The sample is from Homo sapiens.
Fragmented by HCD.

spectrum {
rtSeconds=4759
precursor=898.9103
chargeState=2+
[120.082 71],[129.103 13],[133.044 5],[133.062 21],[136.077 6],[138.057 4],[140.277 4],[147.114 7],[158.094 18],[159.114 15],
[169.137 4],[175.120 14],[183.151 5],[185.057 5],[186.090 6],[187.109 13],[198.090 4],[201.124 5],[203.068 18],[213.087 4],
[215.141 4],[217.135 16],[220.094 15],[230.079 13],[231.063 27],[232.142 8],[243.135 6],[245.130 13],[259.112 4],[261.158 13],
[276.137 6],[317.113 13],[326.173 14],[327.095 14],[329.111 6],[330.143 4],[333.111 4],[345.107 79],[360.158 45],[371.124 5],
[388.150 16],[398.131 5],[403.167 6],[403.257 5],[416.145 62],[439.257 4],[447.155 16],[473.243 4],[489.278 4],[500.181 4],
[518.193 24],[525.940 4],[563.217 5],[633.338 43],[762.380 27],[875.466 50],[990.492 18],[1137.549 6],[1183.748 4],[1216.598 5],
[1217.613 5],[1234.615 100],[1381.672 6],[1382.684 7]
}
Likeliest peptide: DDNAFPFDIEGSSAVGR - very strong
Formula: C77H113N21O29
Bond coverage: 11 of 16
Order taken from the database: P6-F7, G11-S12, S13-V15
Fragment matches: 175.120 y_1+ +R, 232.142 y_2+ +G, 489.278 y_5+ +SAV, 633.338 y_7+ +GS, 762.380 y_8+ +E, 875.466 y_9+ +I, 990.492 y_10+ +D, 1234.615 y_12+ +PF, 1381.672 y_13+ +F, 231.063 b_2+ +DD, 345.107 b_3+ +N, 416.145 b_4+ +A, 563.217 b_5+ +F, 158.094 y_1-NH3+, 1216.598 y_12-H2O+, 327.095 b_3-H2O+, 398.131 b_4-H2O+, 203.068 a_2+, 317.113 a_3+, 388.150 a_4+, 186.090 internal NA, 215.141 internal IE-CO, 217.135 internal FP-CO, 230.079 internal DN, 243.135 internal IE, 245.130 internal FP, 360.158 internal PFD, 473.243 internal PFDI, 120.082 F immonium, 1382.684 y_13+ M+1